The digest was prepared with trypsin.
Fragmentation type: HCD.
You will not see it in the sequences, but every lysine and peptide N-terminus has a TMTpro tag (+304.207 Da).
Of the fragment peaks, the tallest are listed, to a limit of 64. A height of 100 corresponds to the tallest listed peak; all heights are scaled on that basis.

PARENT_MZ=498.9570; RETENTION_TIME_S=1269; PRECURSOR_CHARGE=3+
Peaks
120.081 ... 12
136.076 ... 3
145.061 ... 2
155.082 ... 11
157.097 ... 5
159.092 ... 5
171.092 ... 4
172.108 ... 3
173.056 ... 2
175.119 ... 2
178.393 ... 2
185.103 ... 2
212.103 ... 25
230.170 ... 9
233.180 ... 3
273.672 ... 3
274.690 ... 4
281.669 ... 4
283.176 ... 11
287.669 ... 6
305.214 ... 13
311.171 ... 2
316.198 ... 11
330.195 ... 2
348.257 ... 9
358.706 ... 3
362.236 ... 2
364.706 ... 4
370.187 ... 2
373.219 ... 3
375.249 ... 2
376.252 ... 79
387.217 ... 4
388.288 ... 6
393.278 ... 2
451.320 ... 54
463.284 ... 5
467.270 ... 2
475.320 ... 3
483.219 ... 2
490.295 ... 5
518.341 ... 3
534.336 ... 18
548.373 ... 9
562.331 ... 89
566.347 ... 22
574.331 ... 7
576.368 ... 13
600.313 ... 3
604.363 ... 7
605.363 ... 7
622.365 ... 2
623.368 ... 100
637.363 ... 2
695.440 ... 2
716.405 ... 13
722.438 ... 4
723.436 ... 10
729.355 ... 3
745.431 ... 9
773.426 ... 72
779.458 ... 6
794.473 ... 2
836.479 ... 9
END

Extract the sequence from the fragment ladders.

In neutral form, the 3+ precursor at m/z 498.9570 has a mass of 1493.849 Da.

y series, read from the C-terminus, starting from water plus a proton (19.018):
y1 451.320: +432.302 = K(+304.21)
y2 566.347: +115.027 = D
y3 623.368: +57.021 = G
y4 722.438: +99.070 = V
y5 779.458: +57.020 = G
y6 836.479: +57.021 = G
Spacing between the final y ion and MH+: 658.38 = an unassigned stretch

b ladder from the N-terminus, baseline proton = 1.007:
b1 376.252: +375.245 = A with the terminal +304.21
b2 562.331: +186.079 = W
b4 716.405: +154.074 = a gap consistent with G + P
b5 773.426: +57.021 = G

Across the two ladders, b 562.331 to the complement of y 836.479: 97.05 = P

We match the spectrum to AWPGGVGDK, calculated mass 1493.849 Da.

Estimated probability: 99%
Ions assigned: int(GD-CO) (145.061), int(PG) (155.082), int(GV) (157.097), W immonium (159.092), int(GD) (173.056), int(PGG) (212.103), tag ion (305.214), int(PGGV) (311.171), a1 (348.257), b1 (376.252), y1 (451.320), y7 2+ (467.270), int(PGGVGD) (483.219), a2 (534.336), b2 (562.331), y2 (566.347), y3-H2O (605.363), y3 (623.368), b4 (716.405), y4 (722.438), a5 (745.431), b5 (773.426), y5 (779.458), y6 (836.479)